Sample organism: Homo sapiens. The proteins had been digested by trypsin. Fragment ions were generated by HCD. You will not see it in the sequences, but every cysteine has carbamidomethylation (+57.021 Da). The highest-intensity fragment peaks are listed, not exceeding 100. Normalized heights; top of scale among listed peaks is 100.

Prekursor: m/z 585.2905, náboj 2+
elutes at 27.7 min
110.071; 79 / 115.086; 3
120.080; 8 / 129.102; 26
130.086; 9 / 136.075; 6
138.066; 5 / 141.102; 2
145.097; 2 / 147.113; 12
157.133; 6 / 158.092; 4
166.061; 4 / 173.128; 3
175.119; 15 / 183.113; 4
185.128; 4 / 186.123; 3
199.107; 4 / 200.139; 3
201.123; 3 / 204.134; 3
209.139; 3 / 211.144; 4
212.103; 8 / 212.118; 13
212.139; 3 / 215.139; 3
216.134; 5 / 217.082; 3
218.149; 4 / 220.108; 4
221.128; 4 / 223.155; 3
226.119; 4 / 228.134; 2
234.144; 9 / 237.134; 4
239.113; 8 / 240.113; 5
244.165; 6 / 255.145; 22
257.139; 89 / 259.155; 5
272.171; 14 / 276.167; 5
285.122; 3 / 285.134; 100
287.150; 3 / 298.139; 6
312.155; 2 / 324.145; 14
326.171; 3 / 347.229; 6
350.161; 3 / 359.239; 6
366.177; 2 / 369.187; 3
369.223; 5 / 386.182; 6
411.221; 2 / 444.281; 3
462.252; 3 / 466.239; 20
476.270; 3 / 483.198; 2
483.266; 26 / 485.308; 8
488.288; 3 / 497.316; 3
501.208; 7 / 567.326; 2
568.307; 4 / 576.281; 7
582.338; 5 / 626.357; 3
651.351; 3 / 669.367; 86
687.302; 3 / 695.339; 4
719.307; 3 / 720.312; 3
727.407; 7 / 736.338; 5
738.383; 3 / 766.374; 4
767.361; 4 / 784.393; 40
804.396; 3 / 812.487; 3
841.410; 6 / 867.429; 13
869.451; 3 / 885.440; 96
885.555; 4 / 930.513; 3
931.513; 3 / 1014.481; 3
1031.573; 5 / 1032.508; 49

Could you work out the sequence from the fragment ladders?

Precursor record: m/z 585.2905 | charge 2+ | neutral mass 1168.566 Da.

We read the y series from the C-terminus, starting from water plus a proton (19.018):
y1 175.119: +156.101 = R
y2 272.171: +97.052 = P
y4 483.266: +211.095 = possibly N + P (order not shown)
y5 582.338: +99.072 = V
y6 669.367: +87.029 = S
y7 784.393: +115.026 = perhaps D
y8 885.440: +101.047 = T
y9 1032.508: +147.068 = F
From the last y ion to the whole peptide (MH+): 137.07 = H

b series | from N-terminus | start H+ (1.007):
b2 285.134: +284.127 = possibly F + H (order not shown)
b3 386.182: +101.048 = T
b4 501.208: +115.026 = perhaps D
b ion 687.302: +186.094 = possibly W, or S + V (order not shown)

Partial sequence: HFT{115.026}SV{211.095}PR.

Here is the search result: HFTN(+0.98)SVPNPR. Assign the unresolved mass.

N(+0.98) accounts for the 115.026 gap (calc. 115.027).
PN accounts for the 211.095 gap (calc. 211.096).
The whole peptide comes to 1168.563 Da, against 1168.566 measured.

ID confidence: 99%
Fragment annotation:
110.071 → imm(H)
120.080 → imm(F)
158.092 → y1-NH3
175.119 → y1
212.103 → int. PN
217.082 → int. TN(+0.98)
255.145 → y2-NH3
257.139 → a2
272.171 → y2
285.134 → b2
369.187 → y3-NH3
386.182 → b3
466.239 → y4-NH3
483.198 → b4-H2O
483.266 → y4
501.208 → b4
576.281 → prec-H2O^2
582.338 → y5
651.351 → y6-H2O
669.367 → y6
687.302 → b6
767.361 → y7-NH3
784.393 → y7
867.429 → y8-H2O
885.440 → y8
1032.508 → y9